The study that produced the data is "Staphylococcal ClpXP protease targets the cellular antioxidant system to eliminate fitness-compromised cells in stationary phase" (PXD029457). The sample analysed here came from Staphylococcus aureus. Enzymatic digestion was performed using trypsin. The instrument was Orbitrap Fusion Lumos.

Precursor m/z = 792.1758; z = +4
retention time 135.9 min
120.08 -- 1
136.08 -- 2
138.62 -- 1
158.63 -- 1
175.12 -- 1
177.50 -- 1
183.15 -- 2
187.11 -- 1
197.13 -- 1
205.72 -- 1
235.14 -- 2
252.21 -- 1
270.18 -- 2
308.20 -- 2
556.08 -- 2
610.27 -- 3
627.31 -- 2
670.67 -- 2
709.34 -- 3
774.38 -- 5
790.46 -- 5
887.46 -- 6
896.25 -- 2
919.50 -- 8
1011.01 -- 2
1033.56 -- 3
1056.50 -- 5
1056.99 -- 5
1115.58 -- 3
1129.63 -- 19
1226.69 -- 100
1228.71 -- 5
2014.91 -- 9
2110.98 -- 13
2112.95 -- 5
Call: FGNDIAGVIVEPVAGNMGVVPPIEGFLQGLR (high, 90%)
Modifications: none; Molecular formula: C144H229N37O41S; Theoretical neutral mass: 3164.6692 Da; Precursor error: +1.5 ppm; Explained intensity: 67%; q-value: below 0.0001; Observed mass: 3164.674 Da; Stretches of unproven order: F1-V8, V10-E11, P12-V20, P22-I23, G25-L30
Peak labels:
120.08 -- 1 [imm. F]
136.08 -- 2 [?]
138.62 -- 1 [?]
158.63 -- 1 [?]
175.12 -- 1 [y1]
177.50 -- 1 [?]
183.15 -- 2 [?]
187.11 -- 1 [?]
197.13 -- 1 [int(PV)]
205.72 -- 1 [?]
235.14 -- 2 [?]
252.21 -- 1 [?]
270.18 -- 2 [?]
308.20 -- 2 [int(PPI)]
556.08 -- 2 [?]
610.27 -- 3 [?]
627.31 -- 2 [?]
670.67 -- 2 [?]
709.34 -- 3 [?]
774.38 -- 5 [b8]
790.46 -- 5 [y7]
887.46 -- 6 [b9]
896.25 -- 2 [?]
919.50 -- 8 [y8]
1011.01 -- 2 [?]
1033.56 -- 3 [?]
1056.50 -- 5 [?]
1056.99 -- 5 [?]
1115.58 -- 3 [b11]
1129.63 -- 19 [y10]
1226.69 -- 100 [y11]
1228.71 -- 5 [?]
2014.91 -- 9 [?]
2110.98 -- 13 [?]
2112.95 -- 5 [?]